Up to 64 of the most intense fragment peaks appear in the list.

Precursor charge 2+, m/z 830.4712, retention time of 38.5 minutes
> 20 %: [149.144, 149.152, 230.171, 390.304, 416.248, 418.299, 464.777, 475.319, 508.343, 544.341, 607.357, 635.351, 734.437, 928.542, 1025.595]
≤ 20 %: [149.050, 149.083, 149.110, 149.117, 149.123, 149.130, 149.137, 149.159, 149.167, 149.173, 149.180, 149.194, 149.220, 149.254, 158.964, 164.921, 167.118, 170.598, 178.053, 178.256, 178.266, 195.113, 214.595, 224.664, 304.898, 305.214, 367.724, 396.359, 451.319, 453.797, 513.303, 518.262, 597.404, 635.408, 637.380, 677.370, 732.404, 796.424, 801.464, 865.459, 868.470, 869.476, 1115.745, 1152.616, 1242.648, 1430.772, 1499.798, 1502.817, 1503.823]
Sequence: (+304.21)-LGC(+57.02)PPPPEGK(+304.21) - confident, 99%
Formula: C62[13C]14H124N14[15N]4O20S
Calculated monoisotopic mass: 1658.9311 Da
Error: -2.0 ppm
Intensity explained: 60%
Bonds covered: 9 of 9
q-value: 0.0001
From protein: Histidine-rich glycoprotein (Hrg, Q9ESB3)
Protein's organism: Mus musculus
Stretches of unproven order: none
Peaks accounted for: 167.118 = int(PP-CO), 195.113 = int(PP), 305.214 = whole tag, 390.304 = a1, 416.248 = y5 2+, 418.299 = b1, 451.319 = y1, 464.777 = y6 2+, 475.319 = b2, 508.343 = y2, 513.303 = y7 2+, 518.262 = int(PPPPE), 607.357 = a3, 635.351 = b3, 637.380 = y3, 732.404 = b4, 734.437 = y4, 928.542 = y6, 1025.595 = y7, 1152.616 = b8, 1242.648 = y9

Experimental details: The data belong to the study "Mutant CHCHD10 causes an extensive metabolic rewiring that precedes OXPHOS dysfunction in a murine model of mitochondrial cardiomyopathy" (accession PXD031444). Taxon: Mus musculus. Sample conditions: material: heart. The proteins underwent trypsin digestion. The fragmentation method was HCD, and the measurements were made on Orbitrap Fusion Lumos.